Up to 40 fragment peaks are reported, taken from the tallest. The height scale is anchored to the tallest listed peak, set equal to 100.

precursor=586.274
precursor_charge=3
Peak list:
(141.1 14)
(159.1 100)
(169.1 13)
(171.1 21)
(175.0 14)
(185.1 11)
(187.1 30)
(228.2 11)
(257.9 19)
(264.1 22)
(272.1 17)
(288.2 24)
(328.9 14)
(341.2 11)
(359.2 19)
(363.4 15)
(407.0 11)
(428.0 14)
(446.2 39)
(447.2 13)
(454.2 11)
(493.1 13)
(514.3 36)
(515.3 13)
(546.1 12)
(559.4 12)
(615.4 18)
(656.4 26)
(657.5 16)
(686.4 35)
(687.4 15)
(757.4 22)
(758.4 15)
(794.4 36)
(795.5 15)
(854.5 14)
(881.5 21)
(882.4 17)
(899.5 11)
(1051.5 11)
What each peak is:
y1: 175.0
y2: 272.1
y3: 359.2
y4: 446.2
y5: 559.4
y6(2+): 328.9
b2: 187.1
y3-18: 341.2
y7-98(2+): 363.4
y9-98: 899.5
b2-18: 169.1
a2: 159.1
y6 or b14(2+): 656.4
y4+i: 447.2
Rank 1: SVSGASTGLSSS(+79.97)PLSSPR
Conf.: likely, 75%
Also possible: SVSGASTGLSS(+79.97)SPLSSPR (long shot, 10%); SVSGASTGLS(+79.97)SSPLSSPR (long shot, 5%)
The site of the modification is ambiguous.

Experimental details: Source organism: Mus musculus. Note that the instrument was Orbitrap Fusion Lumos. The fragment scans are low resolution (about ±0.5 m/z).